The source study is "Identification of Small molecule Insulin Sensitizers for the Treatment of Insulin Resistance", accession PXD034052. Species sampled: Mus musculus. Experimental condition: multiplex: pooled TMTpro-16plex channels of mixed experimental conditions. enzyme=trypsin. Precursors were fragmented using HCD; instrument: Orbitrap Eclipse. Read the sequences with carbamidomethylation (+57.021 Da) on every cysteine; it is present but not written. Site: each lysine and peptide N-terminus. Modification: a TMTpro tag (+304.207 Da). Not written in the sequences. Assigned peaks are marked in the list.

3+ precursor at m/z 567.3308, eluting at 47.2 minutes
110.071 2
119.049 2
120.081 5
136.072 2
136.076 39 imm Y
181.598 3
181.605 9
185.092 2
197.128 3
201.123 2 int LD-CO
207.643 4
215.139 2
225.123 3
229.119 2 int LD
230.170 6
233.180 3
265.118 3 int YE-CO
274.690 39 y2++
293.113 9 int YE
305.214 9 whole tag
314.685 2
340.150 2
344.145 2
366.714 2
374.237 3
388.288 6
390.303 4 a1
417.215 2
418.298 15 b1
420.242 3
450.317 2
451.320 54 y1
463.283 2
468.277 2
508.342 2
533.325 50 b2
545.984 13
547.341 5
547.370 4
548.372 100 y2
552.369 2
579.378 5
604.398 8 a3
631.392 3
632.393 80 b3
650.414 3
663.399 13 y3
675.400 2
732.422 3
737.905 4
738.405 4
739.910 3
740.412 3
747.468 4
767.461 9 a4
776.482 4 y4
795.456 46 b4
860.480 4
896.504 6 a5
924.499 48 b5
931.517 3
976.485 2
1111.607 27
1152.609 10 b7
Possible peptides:
  LDVYELDPK: confident, 99%
Modified residues: only the fixed ones
Precursor error: +1.0 ppm
Intensity explained: 76%
Cleavages seen: 8 of 8
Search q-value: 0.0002
Source protein: Acid ceramidase (Asah1, Q9WV54)
Measured neutral mass: 1698.971 Da
Specificity: one end was not made by the enzyme